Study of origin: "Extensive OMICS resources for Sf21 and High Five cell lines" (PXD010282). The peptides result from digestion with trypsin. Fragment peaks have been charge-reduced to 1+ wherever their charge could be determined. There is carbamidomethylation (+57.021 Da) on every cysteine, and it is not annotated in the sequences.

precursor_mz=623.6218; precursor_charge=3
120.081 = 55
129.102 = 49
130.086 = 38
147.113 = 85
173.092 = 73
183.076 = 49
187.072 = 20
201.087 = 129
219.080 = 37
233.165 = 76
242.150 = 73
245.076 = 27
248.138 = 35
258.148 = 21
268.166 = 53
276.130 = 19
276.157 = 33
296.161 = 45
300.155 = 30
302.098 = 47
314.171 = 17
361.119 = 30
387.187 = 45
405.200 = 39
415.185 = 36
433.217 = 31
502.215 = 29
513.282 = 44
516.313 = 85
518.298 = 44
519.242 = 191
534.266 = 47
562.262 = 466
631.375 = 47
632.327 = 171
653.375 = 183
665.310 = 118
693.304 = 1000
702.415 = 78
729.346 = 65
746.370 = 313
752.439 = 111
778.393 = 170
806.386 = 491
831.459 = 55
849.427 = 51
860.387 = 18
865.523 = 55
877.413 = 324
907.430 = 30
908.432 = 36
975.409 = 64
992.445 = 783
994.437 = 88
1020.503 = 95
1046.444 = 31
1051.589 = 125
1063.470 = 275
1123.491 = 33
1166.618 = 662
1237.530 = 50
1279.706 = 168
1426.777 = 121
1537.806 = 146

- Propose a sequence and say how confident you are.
  RFEEMLADMNLNEEK
Confidence: 99%

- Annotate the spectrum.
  {"120.081": "immonium F", "129.102": "y1-18", "130.086": "y1-17", "147.113": "y1", "187.072": "internal AD", "258.148": "y2-18", "276.157": "y2", "300.155": "internal LAD", "361.119": "internal DMN", "387.187": "y3-18", "405.200": "y3", "433.217": "b3", "502.215": "y4-17", "519.242": "y4", "534.266": "a4", "562.262": "b4", "632.327": "y5", "665.310": "a5", "693.304": "b5", "729.346": "y6-17", "746.370": "y6", "778.393": "a6", "806.386": "b6", "849.427": "a7", "860.387": "b7-17", "877.413": "b7", "992.445": "b8", "1046.444": "y9-17", "1063.470": "y9", "1123.491": "b9", "1237.530": "b10"}

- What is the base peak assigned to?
  For m/z 693.304, the assignment is b5: the first 5 residues (RFEEM), charge 1+.